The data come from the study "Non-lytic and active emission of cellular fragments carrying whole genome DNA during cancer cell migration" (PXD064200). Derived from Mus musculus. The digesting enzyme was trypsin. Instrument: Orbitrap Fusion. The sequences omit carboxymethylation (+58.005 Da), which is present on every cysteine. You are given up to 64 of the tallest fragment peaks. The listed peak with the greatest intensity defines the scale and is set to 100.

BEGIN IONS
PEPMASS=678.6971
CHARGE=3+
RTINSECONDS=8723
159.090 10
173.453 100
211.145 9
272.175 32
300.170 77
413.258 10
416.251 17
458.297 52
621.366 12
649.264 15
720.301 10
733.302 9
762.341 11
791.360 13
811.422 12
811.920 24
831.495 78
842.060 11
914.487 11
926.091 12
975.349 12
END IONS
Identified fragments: 159.09 imm. W, 211.15 internal IP, 272.18 a2, 300.17 b2, 413.26 b3, 416.25 y7++, 458.30 y4, 621.37 y5, 649.26 internal PGFAEM[Oxidation], 811.42 y15++, 831.50 y7, 914.49 b8
Assignment: LWIPGFAEM[Oxidation]AAPLYPLTK (prob. 0.90)
Matched intensity: 63%
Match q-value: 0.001
Neutral mass: 2033.069 Da